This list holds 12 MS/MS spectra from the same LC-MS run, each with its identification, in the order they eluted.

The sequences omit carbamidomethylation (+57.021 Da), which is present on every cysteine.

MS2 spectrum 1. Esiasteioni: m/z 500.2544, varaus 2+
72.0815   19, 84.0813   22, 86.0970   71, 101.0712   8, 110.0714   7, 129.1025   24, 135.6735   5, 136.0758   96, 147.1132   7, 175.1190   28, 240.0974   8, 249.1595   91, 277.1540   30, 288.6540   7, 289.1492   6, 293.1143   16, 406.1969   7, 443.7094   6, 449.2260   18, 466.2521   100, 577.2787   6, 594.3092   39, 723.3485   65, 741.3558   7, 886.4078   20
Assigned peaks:
* 466.2521 = y4+
* 136.0758 = imm(Y)
* 249.1595 = a2+
* 86.0970 = imm(L/I)
* 723.3485 = y6+
* 594.3092 = y5+
* 277.1540 = b2+
* 175.1190 = y1+
* 886.4078 = y7+
* 449.2260 = y4-NH3+
* 293.1143 = internal YE
* 101.0712 = imm(Q)
* 110.0714 = imm(H)
* 406.1969 = b3+
* 577.2787 = y5-NH3+
* 443.7094 = y7++
* 289.1492 = y5-NH3++
Candidate peptides: {"LYEQPGHR": 0.99}
PTMs: none | Calculated monoisotopic mass: 998.4934 Da | Intensity explained: 86% | Organism: Dreissena polymorpha

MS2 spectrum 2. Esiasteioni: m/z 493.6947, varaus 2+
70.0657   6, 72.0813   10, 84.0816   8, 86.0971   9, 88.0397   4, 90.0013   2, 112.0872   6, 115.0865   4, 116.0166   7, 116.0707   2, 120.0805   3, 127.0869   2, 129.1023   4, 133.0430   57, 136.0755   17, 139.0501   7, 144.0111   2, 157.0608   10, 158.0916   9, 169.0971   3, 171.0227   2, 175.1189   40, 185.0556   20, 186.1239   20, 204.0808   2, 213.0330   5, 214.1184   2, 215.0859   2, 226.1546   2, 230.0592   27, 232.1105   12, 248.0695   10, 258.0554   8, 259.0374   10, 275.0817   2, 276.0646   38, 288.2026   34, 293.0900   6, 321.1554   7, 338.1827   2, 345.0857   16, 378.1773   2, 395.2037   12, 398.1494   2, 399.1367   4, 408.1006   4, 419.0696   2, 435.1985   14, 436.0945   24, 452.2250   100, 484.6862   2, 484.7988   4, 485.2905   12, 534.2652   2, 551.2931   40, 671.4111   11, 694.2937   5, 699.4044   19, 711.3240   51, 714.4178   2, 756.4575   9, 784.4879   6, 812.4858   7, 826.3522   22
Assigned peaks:
* 452.2250 = y4+
* 133.0430 = a1+
* 711.3240 = y6+
* 551.2931 = y5+
* 175.1189 = y1+
* 276.0646 = b2+
* 436.0945 = b3+
* 826.3522 = y7+
* 136.0755 = imm(Y)
* 435.1985 = y4-NH3+
* 395.2037 = y3+
* 72.0813 = imm(V)
* 248.0695 = a2+
* 158.0916 = y1-NH3+
* 258.0554 = b2-H2O+
* 321.1554 = y2-NH3+
* 112.0872 = imm(R-NH3)
* 694.2937 = y6-NH3+
* 88.0397 = imm(D)
* 408.1006 = a3+
* 338.1827 = y2+
* 214.1184 = internal VGG
* 534.2652 = y5-NH3+
* 484.6862 = prec-H2O++
* 378.1773 = y3-NH3+
Candidate peptides: {"CDCVGGYR": 0.99}
PTMs: only the fixed ones | Calculated monoisotopic mass: 985.3746 Da | Intensity explained: 61% | Organism: Dreissena polymorpha

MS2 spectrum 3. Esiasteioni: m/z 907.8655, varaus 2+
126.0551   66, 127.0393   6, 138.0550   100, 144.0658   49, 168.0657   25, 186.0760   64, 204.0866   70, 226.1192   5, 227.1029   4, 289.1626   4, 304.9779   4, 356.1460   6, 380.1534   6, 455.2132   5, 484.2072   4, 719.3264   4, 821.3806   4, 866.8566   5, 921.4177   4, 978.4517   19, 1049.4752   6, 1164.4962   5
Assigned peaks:
* 978.4517 = y10+
* 1049.4752 = y11+
* 1164.4962 = y12+
* 719.3264 = y7+
* 289.1626 = y3+
* 921.4177 = y9+
Candidate peptides: {"QTNM(ox)CDAGTTNAMNGGR": 0.90}
PTMs: oxidation on M4 | Calculated monoisotopic mass: 1813.7142 Da | Intensity explained: 9% | Organism: Dreissena polymorpha

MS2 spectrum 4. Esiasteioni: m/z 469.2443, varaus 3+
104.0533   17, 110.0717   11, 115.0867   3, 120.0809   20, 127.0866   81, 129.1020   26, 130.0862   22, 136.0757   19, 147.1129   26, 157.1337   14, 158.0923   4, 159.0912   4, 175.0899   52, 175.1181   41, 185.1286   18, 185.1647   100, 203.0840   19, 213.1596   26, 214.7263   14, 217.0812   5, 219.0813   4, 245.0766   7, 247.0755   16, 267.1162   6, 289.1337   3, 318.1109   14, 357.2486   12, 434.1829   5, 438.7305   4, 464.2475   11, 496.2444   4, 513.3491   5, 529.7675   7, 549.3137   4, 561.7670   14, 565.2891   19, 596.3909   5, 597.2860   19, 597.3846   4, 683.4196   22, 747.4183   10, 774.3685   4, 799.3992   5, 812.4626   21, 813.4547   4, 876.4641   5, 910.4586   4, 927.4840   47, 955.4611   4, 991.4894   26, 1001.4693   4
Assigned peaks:
* 185.1647 = a2+
* 927.4840 = y8-CH4SO+
* 213.1596 = b2+
* 147.1129 = y1+
* 129.1020 = y1-H2O+
* 991.4894 = y8+
* 130.0862 = y1-NH3+
* 683.4196 = y6-CH4SO+
* 812.4626 = y7-CH4SO+
* 597.2860 = y10++
* 565.2891 = y10-CH4SO++
* 104.0533 = imm(M)
* 318.1109 = internal AMD
* 561.7670 = y9++
* 357.2486 = y3+
* 464.2475 = y8-CH4SO++
* 747.4183 = y6+
* 529.7675 = y9-CH4SO++
* 876.4641 = y7+
* 596.3909 = y5-CH4SO+
* 513.3491 = y4+
* 496.2444 = y8++
* 438.7305 = y7++
Candidate peptides: {"VLAMDESM(ox)RPIK": 0.99}
PTMs: oxidation on M8 | Calculated monoisotopic mass: 1404.7105 Da | Intensity explained: 55%

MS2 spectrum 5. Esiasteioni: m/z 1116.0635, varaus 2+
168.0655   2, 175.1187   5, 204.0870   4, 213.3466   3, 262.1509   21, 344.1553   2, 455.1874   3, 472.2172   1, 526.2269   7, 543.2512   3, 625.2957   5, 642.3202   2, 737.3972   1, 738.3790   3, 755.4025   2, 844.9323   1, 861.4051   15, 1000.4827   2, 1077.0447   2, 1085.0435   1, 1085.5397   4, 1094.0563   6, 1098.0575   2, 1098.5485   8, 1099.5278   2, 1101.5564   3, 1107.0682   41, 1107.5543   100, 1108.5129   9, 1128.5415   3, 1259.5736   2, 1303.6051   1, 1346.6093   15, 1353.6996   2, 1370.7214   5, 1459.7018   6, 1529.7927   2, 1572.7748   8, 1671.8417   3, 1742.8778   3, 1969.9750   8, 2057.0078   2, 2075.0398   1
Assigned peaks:
* 1107.5543 = prec-NH3++
* 262.1509 = y2+
* 861.4051 = y8+
* 1346.6093 = y12-NH3+
* 1572.7748 = y14-NH3+
* 1969.9750 = b18+
* 526.2269 = b5-NH3+
* 1459.7018 = y13-NH3+
* 175.1187 = y1+
* 1370.7214 = b12+
* 625.2957 = b6-NH3+
* 738.3790 = b7-NH3+
* 1671.8417 = y15-NH3+
* 455.1874 = b4-NH3+
* 543.2512 = b5+
* 1742.8778 = y16-NH3+
* 1128.5415 = y10-NH3+
* 344.1553 = b3+
* 2057.0078 = b19+
* 1353.6996 = b12-NH3+
* 1000.4827 = y9-NH3+
* 755.4025 = b7+
* 642.3202 = b6+
* 1259.5736 = y11-NH3+
* 844.9323 = y15++
* 472.2172 = b4+
* 737.3972 = b7-H2O+
Candidate peptides: {"QTNQAVLISMQRPGSQTESR": 0.90}
PTMs: none | Calculated monoisotopic mass: 2230.1124 Da | Intensity explained: 72% | Organism: Dreissena polymorpha

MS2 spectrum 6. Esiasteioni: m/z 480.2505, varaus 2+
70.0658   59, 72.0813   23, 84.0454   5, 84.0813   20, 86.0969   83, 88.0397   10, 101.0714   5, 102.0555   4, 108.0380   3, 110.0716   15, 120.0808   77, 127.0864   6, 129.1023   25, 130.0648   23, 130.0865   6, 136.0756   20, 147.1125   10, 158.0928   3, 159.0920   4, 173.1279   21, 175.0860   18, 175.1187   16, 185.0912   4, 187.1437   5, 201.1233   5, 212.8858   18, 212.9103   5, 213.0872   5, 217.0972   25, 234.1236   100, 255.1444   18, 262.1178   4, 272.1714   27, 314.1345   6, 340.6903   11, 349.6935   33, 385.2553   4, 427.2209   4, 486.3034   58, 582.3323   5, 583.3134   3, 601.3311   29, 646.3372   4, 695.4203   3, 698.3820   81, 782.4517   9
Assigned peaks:
* 234.1236 = a2+
* 86.0969 = imm(L/I)
* 698.3820 = y6+
* 120.0808 = imm(F)
* 70.0658 = imm(P)
* 486.3034 = y4+
* 349.6935 = y6++
* 601.3311 = y5+
* 272.1714 = y2+
* 255.1444 = y2-NH3+
* 175.1187 = y1+
* 340.6903 = y6-H2O++
* 88.0397 = imm(D)
* 314.1345 = internal PDT
* 213.0872 = internal PD
* 262.1178 = b2+
* 427.2209 = internal PDTI
* 385.2553 = y3+
* 185.0912 = internal PD-CO
* 583.3134 = y5-H2O+
* 158.0928 = y1-NH3+
Candidate peptides: {"NFPDTIPR": 0.99}
PTMs: none | Calculated monoisotopic mass: 958.4872 Da | Intensity explained: 69% | Organism: Dreissena polymorpha

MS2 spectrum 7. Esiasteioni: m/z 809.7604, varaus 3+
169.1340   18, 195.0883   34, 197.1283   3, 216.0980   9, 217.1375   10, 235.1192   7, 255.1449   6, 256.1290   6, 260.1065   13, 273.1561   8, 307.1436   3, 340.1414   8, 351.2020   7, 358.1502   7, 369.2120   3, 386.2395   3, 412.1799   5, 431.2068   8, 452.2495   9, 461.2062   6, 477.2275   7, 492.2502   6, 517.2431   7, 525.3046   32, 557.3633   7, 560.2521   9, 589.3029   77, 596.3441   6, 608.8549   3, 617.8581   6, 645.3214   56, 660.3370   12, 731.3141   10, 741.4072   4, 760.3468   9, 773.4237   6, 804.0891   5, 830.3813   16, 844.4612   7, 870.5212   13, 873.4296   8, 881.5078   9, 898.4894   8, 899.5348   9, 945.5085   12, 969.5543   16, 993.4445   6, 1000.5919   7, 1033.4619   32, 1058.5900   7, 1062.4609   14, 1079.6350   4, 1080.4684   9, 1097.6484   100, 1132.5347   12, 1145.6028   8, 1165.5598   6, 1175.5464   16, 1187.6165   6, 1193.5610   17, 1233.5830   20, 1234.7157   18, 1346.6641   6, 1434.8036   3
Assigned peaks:
* 1097.6484 = y9+
* 195.0883 = b2+
* 1234.7157 = y10+
* 1193.5610 = b11+
* 1175.5464 = b11-H2O+
* 830.3813 = b8+
* 1062.4609 = b10-H2O+
* 731.3141 = b7+
* 560.2521 = b5+
* 899.5348 = y7+
* 1080.4684 = b10+
* 340.1414 = b3-H2O+
* 1145.6028 = y20++
* 1000.5919 = y8+
* 358.1502 = b3+
* 1165.5598 = a11+
* 993.4445 = b9+
* 617.8581 = y10++
* 804.0891 = prec-NH3+++
* 741.4072 = internal PTSLWR
* 1079.6350 = y9-H2O+
* 608.8549 = y10-H2O++
* 1434.8036 = y12+
Candidate peptides: {"HGYTTNGVYSIHPTSLWRPLK": 0.99}
PTMs: none | Calculated monoisotopic mass: 2426.2495 Da | Intensity explained: 39% | Organism: Dreissena polymorpha

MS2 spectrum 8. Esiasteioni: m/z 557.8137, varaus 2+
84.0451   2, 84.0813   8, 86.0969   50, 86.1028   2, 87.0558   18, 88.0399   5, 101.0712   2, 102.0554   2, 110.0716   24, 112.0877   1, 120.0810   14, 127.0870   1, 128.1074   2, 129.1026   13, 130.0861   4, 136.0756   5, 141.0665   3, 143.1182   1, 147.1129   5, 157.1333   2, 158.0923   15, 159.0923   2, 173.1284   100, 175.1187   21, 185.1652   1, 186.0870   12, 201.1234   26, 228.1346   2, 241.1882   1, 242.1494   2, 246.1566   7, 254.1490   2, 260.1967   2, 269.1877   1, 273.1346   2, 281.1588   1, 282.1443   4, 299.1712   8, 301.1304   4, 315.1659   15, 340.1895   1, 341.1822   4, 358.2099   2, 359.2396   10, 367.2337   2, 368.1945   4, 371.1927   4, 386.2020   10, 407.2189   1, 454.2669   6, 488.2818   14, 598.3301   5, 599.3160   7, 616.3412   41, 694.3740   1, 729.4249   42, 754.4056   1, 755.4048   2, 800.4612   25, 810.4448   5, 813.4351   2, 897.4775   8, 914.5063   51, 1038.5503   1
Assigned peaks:
* 173.1284 = a2+
* 914.5063 = y8+
* 86.0969 = imm(L/I)
* 729.4249 = y6+
* 616.3412 = y5+
* 201.1234 = b2+
* 800.4612 = y7+
* 175.1187 = y1+
* 87.0558 = imm(N)
* 158.0923 = y1-NH3+
* 315.1659 = b3+
* 488.2818 = y4+
* 186.0870 = internal NA
* 359.2396 = y3+
* 386.2020 = b4+
* 897.4775 = y8-NH3+
* 299.1712 = internal LNA
* 246.1566 = y2+
* 599.3160 = y5-NH3+
* 598.3301 = y5-H2O+
* 371.1927 = internal LQE
* 368.1945 = b4-H2O+
* 84.0451 = imm(E-H2O)
* 358.2099 = a4+
* 228.1346 = internal LN
* 101.0712 = imm(Q)
* 102.0554 = imm(E)
* 242.1494 = internal LQ
* 112.0877 = imm(R-NH3)
Candidate peptides: {"SLNALQEIAR": 0.99}
PTMs: none | Calculated monoisotopic mass: 1113.6142 Da | Intensity explained: 78% | Organism: Dreissena polymorpha

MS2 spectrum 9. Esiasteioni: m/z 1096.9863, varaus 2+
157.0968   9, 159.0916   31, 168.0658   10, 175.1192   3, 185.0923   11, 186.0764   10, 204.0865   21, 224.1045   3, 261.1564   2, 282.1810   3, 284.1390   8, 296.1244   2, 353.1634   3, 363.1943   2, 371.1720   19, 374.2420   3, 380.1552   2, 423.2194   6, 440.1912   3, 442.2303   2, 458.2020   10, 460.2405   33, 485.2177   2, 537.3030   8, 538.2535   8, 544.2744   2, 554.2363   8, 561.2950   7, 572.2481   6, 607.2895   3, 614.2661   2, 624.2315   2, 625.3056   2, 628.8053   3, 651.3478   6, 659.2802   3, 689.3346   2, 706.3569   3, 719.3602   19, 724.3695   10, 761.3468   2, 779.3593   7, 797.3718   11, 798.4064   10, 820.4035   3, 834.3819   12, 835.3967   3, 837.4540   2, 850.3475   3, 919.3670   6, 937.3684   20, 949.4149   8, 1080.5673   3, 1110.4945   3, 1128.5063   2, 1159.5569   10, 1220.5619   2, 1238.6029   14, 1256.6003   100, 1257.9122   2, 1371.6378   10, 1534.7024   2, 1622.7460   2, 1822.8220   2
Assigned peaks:
* 1256.6003 = y12+
* 460.2405 = y4+
* 159.0916 = imm(W)
* 937.3684 = b8+
* 719.3602 = y7+
* 371.1720 = b3+
* 1238.6029 = y12-H2O+
* 834.3819 = y8+
* 185.0923 = b2+
* 1159.5569 = y11+
* 458.2020 = b4+
* 1371.6378 = y13+
* 157.0968 = a2+
* 538.2535 = internal PPLDD
* 949.4149 = y9+
* 554.2363 = b5-H2O+
* 284.1390 = internal PW
* 561.2950 = y5+
* 919.3670 = b8-H2O+
* 572.2481 = b5+
* 628.8053 = y12++
* 440.1912 = b4-H2O+
* 659.2802 = b6+
* 353.1634 = b3-H2O+
* 1534.7024 = y14+
* 442.2303 = y4-H2O+
* 1822.8220 = y17+
* 363.1943 = y3+
* 485.2177 = internal PWSN
Candidate peptides: {"SPWSNSYDPPLDDGTTPSEK": 0.99}
PTMs: none | Calculated monoisotopic mass: 2191.9546 Da | Intensity explained: 70% | Organism: Dreissena polymorpha

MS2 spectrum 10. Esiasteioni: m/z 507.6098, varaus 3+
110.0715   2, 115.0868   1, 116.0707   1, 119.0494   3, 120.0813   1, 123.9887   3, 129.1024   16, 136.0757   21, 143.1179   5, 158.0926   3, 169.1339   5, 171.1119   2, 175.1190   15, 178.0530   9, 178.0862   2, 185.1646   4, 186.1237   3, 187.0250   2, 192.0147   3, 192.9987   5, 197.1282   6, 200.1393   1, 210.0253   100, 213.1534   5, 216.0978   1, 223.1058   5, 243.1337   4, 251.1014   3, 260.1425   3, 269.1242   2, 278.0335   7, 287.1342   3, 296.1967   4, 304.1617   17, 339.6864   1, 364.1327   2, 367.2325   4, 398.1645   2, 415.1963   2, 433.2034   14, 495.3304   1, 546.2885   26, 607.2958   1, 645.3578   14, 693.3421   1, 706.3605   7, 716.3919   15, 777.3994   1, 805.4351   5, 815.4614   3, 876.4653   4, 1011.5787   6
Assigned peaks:
* 546.2885 = y4+
* 136.0757 = imm(Y)
* 304.1617 = y2+
* 175.1190 = y1+
* 716.3919 = y6+
* 433.2034 = y3+
* 645.3578 = y5+
* 706.3605 = b6+
* 1011.5787 = y9+
* 197.1282 = internal PV
* 223.1058 = a2+
* 169.1339 = internal PV-CO
* 143.1179 = internal VA-CO
* 805.4351 = b7+
* 367.2325 = internal PVVA
* 876.4653 = b8+
* 243.1337 = internal LE
* 296.1967 = internal PVV
* 158.0926 = y1-NH3+
* 815.4614 = y7+
* 260.1425 = internal MK
* 251.1014 = b2+
* 287.1342 = y2-NH3+
* 171.1119 = internal VA
* 364.1327 = b3-H2O+
* 415.1963 = y3-H2O+
* 607.2958 = b5+
Candidate peptides: {"YSMKPVVAVLEER": 0.99}
PTMs: none | Calculated monoisotopic mass: 1519.8069 Da | Intensity explained: 53% | Organism: Dreissena polymorpha

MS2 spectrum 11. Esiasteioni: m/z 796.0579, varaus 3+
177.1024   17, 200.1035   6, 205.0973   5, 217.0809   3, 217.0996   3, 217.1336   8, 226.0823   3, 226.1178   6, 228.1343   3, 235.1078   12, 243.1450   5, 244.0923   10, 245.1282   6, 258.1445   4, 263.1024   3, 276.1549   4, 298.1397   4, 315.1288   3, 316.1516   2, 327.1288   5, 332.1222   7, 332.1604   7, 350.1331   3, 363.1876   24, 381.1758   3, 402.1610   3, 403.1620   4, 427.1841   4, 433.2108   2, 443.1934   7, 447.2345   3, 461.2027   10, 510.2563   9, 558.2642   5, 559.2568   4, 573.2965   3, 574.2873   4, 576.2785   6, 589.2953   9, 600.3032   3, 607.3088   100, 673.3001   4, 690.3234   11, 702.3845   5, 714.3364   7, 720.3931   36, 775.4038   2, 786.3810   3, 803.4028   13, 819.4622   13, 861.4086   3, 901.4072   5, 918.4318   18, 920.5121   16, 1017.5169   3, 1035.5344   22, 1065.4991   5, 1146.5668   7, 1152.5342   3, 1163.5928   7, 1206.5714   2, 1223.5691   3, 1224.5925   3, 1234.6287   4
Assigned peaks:
* 607.3088 = y5+
* 720.3931 = y6+
* 363.1876 = y3+
* 1035.5344 = y9+
* 918.4318 = b8+
* 177.1024 = a2+
* 920.5121 = y8+
* 803.4028 = b7+
* 819.4622 = y7+
* 235.1078 = internal FS
* 690.3234 = b6+
* 461.2027 = internal PFSE
* 244.0923 = internal EN
* 589.2953 = y5-H2O+
* 510.2563 = y4+
* 217.1336 = internal PF-CO
* 332.1604 = internal PFS
* 1146.5668 = y10-NH3+
* 1163.5928 = y10+
* 332.1222 = internal DFS-H2O
* 200.1035 = internal AQ
* 245.1282 = internal PF
* 576.2785 = b5+
* 702.3845 = y6-H2O+
* 243.1450 = internal NK
* 901.4072 = b8-NH3+
* 1065.4991 = b9+
* 558.2642 = b5-H2O+
* 205.0973 = b2+
* 559.2568 = b5-NH3+
* 276.1549 = y2+
* 258.1445 = y2-H2O+
* 298.1397 = internal DTV-H2O
* 1234.6287 = y11+
* 673.3001 = b6-NH3+
* 263.1024 = internal DF
* 447.2345 = b4+
* 573.2965 = y10-H2O++
* 217.0809 = internal DT
* 402.1610 = internal SAQD
* 1017.5169 = y9-H2O+
* 786.3810 = b7-NH3+
* 1152.5342 = b10+
* 350.1331 = internal DFS
* 226.0823 = internal EN-H2O
* 228.1343 = internal NI
* 315.1288 = internal AQD
* 1223.5691 = b11+
* 316.1516 = internal DTV
Candidate peptides: {"GFNKENIDFSAQDTVLPFSEK": 0.99}
PTMs: none | Calculated monoisotopic mass: 2385.1489 Da | Intensity explained: 89% | Organism: Dreissena polymorpha

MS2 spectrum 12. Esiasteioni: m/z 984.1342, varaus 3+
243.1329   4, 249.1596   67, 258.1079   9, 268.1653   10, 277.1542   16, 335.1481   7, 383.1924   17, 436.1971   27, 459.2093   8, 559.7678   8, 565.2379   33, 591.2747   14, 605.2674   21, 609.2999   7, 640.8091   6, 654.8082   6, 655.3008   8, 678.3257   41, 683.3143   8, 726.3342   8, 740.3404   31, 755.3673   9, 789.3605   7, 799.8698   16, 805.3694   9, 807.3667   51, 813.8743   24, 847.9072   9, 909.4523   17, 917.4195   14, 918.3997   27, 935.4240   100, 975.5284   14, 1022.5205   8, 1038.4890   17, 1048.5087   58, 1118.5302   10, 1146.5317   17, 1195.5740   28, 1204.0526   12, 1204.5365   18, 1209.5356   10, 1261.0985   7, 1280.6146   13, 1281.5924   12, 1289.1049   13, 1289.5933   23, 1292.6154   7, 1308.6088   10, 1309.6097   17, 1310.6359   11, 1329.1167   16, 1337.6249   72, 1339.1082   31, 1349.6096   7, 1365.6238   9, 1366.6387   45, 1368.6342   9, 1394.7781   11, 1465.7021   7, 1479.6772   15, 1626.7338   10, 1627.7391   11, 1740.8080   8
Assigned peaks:
* 935.4240 = y7+
* 1337.6249 = y22++
* 249.1596 = a2+
* 1048.5087 = y8+
* 807.3667 = y6+
* 1366.6387 = y11+
* 678.3257 = y5+
* 565.2379 = y4+
* 1195.5740 = y9+
* 918.3997 = y7-NH3+
* 436.1971 = y3+
* 1038.4890 = y16++
* 383.1924 = internal PGLD
* 1146.5317 = y18++
* 1309.6097 = y10+
* 1329.1167 = y22-NH3++
* 277.1542 = b2+
* 917.4195 = y7-H2O+
* 1289.1049 = y21++
* 1204.0526 = y19++
* 268.1653 = internal PGL
* 1308.6088 = b22++
* 258.1079 = internal QE
* 655.3008 = y10++
* 459.2093 = y7-H2O++
* 335.1481 = y2+
* 789.3605 = y6-H2O+
* 1349.6096 = y11-NH3+
* 1465.7021 = y12+
* 654.8082 = b11-NH3++
* 243.1329 = internal EI
Candidate peptides: {"LYPGLDTDRFFCVGNFIQEIETCR": 0.99}
PTMs: only the fixed ones | Calculated monoisotopic mass: 2949.3789 Da | Intensity explained: 65% | Organism: Dreissena polymorpha

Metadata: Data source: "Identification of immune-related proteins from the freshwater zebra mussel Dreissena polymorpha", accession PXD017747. Species sampled: Dreissena polymorpha. Proteins were digested with trypsin. The instrument was Q Exactive HF.